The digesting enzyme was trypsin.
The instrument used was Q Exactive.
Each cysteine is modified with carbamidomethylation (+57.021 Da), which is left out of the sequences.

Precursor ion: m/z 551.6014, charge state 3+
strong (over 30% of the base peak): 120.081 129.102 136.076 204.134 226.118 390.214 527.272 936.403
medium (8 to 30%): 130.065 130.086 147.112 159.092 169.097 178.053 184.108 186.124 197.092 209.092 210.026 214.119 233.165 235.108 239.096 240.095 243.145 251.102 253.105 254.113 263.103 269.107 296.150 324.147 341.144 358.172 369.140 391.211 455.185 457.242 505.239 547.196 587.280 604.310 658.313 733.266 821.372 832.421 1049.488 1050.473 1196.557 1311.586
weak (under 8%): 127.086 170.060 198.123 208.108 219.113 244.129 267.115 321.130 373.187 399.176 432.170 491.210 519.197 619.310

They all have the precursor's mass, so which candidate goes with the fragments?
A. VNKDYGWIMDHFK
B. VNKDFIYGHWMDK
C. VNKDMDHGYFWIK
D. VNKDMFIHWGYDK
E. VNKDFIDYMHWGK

Answer: E, VNKDFIDYMHWGK. Count of matched b and y ions: 5 for A, 9 for B, 5 for C, 5 for D and 14 for E.

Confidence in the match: 99%
Fragment annotation:
- 120.08: Imm-F
- 129.10: y1-H2O+
- 130.09: y1-NH3+
- 136.08: Imm-Y
- 147.11: y1+
- 159.09: Imm-W
- 186.12: a2+
- 197.09: b2-NH3+
- 204.13: y2+
- 214.12: b2+
- 235.11: int. DF-CO
- 243.15: int. NK
- 244.13: int. KD
- 263.10: int. DF
- 269.11: int. MH
- 296.15: int. HW-CO
- 324.15: int. HW
- 358.17: int. NKD
- 373.19: y3-NH3+
- 390.21: y3+
- 432.17: int. YMH
- 455.19: int. MHW
- 457.24: b4+
- 491.21: int. DFID
- 505.24: int. NKDF
- 527.27: y4+
- 547.20: int. DYMH
- 587.28: b5-NH3+
- 604.31: b5+
- 658.31: y5+
- 821.37: y6+
- 832.42: b7+
- 936.40: y7+
- 1049.49: y8+
- 1196.56: y9+
- 1311.59: y10+